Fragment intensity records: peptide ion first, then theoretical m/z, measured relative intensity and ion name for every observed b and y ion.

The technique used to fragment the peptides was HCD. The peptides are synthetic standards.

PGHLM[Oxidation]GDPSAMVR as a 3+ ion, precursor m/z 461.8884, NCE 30
155.081 = 2 = b2
175.119 = 23 = y1
203.116 = 5 = b4(2+)
274.187 = 12 = y2
276.634 = 17 = b5(2+)
292.140 = 38 = b3
305.144 = 7 = b6(2+)
330.679 = 32 = y6(2+)
362.658 = 54 = b7(2+)
405.224 = 55 = b4
476.265 = 52 = y4
552.260 = 6 = b5
563.297 = 73 = y5
609.281 = 6 = b6
643.803 = 1 = y12(2+)
660.350 = 100 = y6
724.308 = 45 = b7
775.377 = 1 = y7
832.398 = 4 = y8

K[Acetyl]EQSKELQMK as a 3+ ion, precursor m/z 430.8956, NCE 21
147.113 = 39 = y1
260.152 = 3 = y4(2+)
278.153 = 20 = y2
300.155 = 36 = b2
322.174 = 18 = b5(2+)
386.695 = 29 = b6(2+)
388.720 = 16 = y6(2+)
406.212 = 19 = y3
432.236 = 28 = y7(2+)
443.237 = 11 = b7(2+)
496.266 = 76 = y8(2+)
507.267 = 31 = b8(2+)
515.246 = 25 = b4
519.296 = 48 = y4
560.787 = 100 = y9(2+)
572.787 = 6 = b9(2+)
643.341 = 5 = b5
648.339 = 71 = y5
772.384 = 12 = b6
885.468 = 4 = b7
1013.526 = 4 = b8

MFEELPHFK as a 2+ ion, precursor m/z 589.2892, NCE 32
147.113 = 5 = y1
279.116 = 35 = b2
294.181 = 18 = y2
408.159 = 11 = b3
431.240 = 18 = y3
523.769 = 9 = y8(2+)
528.293 = 100 = y4
537.201 = 7 = b4
641.377 = 20 = y5
650.285 = 1 = b5
770.420 = 31 = y6
899.462 = 69 = y7
1046.531 = 30 = y8

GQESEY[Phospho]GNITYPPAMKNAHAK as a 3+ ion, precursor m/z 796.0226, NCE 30
147.113 = 2 = y1
186.087 = 37 = b2
218.150 = 3 = y2
315.130 = 13 = b3
355.209 = 3 = y3
402.162 = 2 = b4
426.246 = 2 = y4
484.261 = 10 = y9(2+)
532.787 = 100 = y10(2+)
540.289 = 4 = y5
614.319 = 11 = y11(2+)
664.843 = 7 = y12(2+)
668.384 = 3 = y6
721.385 = 4 = y13(2+)
799.424 = 4 = y7
806.917 = 7 = y15(2+)
870.461 = 5 = y8
928.432 = 10 = y16(2+)
945.299 = 5 = b8
967.514 = 22 = y9
992.953 = 5 = y17(2+)
1036.469 = 20 = y18(2+)
1058.383 = 2 = b9
1064.567 = 73 = y10
1100.990 = 9 = y19(2+)
1159.430 = 2 = b10
1227.630 = 8 = y11
1322.494 = 2 = b11
1328.678 = 6 = y12